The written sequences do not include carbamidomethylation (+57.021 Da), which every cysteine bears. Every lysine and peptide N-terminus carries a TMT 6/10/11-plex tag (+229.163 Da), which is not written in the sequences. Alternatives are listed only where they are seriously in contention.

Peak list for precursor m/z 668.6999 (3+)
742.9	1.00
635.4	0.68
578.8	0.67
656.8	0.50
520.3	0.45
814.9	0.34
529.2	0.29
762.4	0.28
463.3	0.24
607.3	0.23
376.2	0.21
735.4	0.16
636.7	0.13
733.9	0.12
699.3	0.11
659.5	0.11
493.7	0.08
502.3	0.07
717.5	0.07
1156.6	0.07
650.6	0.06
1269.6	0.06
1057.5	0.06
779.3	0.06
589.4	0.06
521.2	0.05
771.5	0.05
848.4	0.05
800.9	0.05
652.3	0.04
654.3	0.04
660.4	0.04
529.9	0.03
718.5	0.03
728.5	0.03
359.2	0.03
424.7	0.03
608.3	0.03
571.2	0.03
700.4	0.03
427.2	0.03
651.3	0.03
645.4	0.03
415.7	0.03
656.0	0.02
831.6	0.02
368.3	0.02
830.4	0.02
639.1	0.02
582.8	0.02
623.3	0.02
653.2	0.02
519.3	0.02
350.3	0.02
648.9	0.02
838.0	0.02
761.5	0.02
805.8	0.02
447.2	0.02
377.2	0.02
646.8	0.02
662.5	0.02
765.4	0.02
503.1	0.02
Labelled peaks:
376.2: y1
463.3: y2
520.3: y3
607.3: y4
735.4: y5
848.4: y6
424.7: y6(2+)
728.5: b4
1057.5: b7
529.2: b7(2+)
1156.6: b8
578.8: b8(2+)
1269.6: b9
635.4: b9(2+)
699.3: b10(2+)
742.9: b11(2+)
771.5: b12(2+)
814.9: b13(2+)
502.3: y3-H2O
589.4: y4-H2O
717.5: y5-H2O
733.9: b11-H2O(2+)
762.4: b12-H2O(2+)
377.2: y1 iso1
503.1: y3-H2O iso1
521.2: y3 iso1
608.3: y4 iso1
718.5: y5-H2O iso1
Proposed peptide: CPQIEEAVIQSGSK
Match probability: 99%
Other contenders: none found
PTMs: only the fixed ones; Theoretical neutral mass: 2003.0763 Da; Error: +0.8 ppm; Matched intensity: 76%; Cleavages seen: 8 of 13; Protein match: Guanine nucleotide-binding protein-like 3 (Gnl3, Q8CI11); Observed mass: 2003.078 Da

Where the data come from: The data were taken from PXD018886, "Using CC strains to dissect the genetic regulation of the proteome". This sample is of Mus musculus origin. Experimental condition: material: liver; strain: Collaborative Cross inbred strains (mixed); mixed: 10 Collaborative Cross mice of both sexes plus pooled reference channel. The protease here was trypsin. Tandem mass spectra were obtained on Orbitrap Fusion Lumos by means of CID fragmentation. Fragments were measured at unit resolution, so match them within 0.5 m/z.